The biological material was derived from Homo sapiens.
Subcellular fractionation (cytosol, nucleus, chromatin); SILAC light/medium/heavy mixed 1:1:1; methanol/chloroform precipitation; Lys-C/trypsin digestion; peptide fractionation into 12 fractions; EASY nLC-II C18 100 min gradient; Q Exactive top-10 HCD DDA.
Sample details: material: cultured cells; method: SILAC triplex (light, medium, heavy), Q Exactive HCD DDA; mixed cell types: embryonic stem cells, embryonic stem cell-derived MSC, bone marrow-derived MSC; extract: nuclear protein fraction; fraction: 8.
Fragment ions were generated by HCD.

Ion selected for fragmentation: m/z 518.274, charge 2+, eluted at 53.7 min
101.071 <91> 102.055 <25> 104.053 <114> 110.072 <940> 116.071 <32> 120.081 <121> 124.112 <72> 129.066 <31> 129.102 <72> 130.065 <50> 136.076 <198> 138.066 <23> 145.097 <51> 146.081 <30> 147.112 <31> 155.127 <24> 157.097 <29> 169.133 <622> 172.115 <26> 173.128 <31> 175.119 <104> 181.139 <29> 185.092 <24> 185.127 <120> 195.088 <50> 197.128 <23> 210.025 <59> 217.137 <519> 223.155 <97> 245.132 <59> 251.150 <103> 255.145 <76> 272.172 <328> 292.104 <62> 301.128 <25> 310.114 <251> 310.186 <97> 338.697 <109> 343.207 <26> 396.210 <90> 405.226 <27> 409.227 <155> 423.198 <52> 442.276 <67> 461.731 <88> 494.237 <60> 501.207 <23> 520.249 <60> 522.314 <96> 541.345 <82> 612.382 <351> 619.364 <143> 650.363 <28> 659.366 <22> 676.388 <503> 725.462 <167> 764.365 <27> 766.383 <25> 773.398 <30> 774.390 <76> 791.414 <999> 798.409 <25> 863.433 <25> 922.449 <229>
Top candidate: IMN[+0.9840]GPLHPR (near certain)
PTMs: deamidation on N3
Chemical formula: C45H74N14O12S
Calculated monoisotopic mass: 1034.5331 Da
Share of listed intensity explained: 61%
Neutral mass: 1034.533 Da
Peak assignments:
imm(M)	104.053
imm(H)	110.072
y_1	175.119
a_2	217.137
LH-CO internal	223.155
b_2	245.132
LH internal	251.150
y_2-NH3	255.145
y_2	272.172
y_5++	310.186
y_6++	338.697
y_7++	396.210
GPLH internal	405.226
y_3	409.227
y_8++	461.731
y_4	522.314
y_5	619.364
y_6-NH3	659.366
y_6	676.388
b_7	764.365
y_7-NH3	774.390
y_7	791.414
y_8	922.449